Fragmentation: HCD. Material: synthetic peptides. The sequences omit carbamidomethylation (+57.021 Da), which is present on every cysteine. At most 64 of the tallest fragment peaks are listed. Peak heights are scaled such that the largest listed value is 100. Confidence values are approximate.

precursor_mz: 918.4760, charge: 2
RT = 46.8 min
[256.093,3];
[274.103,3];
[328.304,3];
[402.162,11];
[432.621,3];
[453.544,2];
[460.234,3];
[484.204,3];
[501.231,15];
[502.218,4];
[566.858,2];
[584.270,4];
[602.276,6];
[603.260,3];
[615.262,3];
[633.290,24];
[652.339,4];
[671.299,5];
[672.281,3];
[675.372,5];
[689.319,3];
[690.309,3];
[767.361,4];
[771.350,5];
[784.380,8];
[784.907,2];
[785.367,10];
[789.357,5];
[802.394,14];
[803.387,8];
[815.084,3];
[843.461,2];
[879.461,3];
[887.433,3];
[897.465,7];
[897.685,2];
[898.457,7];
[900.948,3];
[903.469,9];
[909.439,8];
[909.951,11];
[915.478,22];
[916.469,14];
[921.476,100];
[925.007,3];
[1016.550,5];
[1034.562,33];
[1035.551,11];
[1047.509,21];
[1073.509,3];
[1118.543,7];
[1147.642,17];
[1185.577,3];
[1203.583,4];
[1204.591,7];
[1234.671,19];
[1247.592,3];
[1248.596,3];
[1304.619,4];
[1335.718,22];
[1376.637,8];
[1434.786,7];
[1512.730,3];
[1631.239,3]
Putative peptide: DSAQVTSLIPATFTAASR
Chance of being right: 90%
Formula: C79H130N22O28
Calculated monoisotopic mass: 1834.9425 Da
Precursor error: -2.7 ppm
Neutral mass: 1834.937 Da
Stretches of unproven order: D1-A3, P10-T12, F13-R18
Fragment matches: [(921.476, "y9"), (1034.562, "y10"), (1335.718, "y13"), (915.478, "b9"), (1234.671, "y12"), (1147.642, "y11"), (501.231, "b5"), (802.394, "b8"), (402.162, "b4"), (909.951, "precursor-NH3++"), (785.367, "b8-NH3"), (903.469, "y9-H2O"), (784.380, "b8-H2O"), (898.457, "b9-NH3"), (897.465, "b9-H2O"), (1434.786, "y14"), (602.276, "b6"), (1016.550, "y10-H2O"), (671.299, "b7-H2O"), (652.339, "y6"), (584.270, "b6-H2O"), (256.093, "b3-H2O"), (484.204, "b5-NH3"), (274.103, "b3"), (689.319, "b7"), (672.281, "b7-NH3")]